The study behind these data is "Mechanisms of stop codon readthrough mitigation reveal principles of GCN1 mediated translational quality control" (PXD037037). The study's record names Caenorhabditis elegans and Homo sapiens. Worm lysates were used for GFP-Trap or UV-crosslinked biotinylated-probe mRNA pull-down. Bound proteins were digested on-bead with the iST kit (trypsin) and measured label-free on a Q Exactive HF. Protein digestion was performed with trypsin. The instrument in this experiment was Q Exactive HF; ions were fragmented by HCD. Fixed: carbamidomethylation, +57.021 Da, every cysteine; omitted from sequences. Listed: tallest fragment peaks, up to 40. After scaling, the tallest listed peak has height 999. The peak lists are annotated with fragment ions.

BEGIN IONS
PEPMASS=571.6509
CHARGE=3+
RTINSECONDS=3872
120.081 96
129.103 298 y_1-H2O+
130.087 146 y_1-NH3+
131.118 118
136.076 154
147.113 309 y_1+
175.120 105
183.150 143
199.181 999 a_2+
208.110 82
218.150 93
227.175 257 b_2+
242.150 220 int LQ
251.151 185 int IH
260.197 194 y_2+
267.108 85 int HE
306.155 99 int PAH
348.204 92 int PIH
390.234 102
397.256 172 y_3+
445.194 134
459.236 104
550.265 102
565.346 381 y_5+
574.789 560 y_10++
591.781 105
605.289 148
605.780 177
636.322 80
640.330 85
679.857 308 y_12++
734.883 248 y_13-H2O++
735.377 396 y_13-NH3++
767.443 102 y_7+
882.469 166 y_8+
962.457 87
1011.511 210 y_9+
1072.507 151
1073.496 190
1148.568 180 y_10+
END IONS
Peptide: ILQPIHEDTTPAHLK [confident]
PTMs: none
Elemental formula: C77H125N21O23
Monoisotopic mass: 1711.9257 Da
Backbone bonds with an ion: 10 of 14
Taxon: Caenorhabditis elegans
Precursor neutral mass: 1711.931 Da
Stretches of unproven order: P4-I5, P11-A12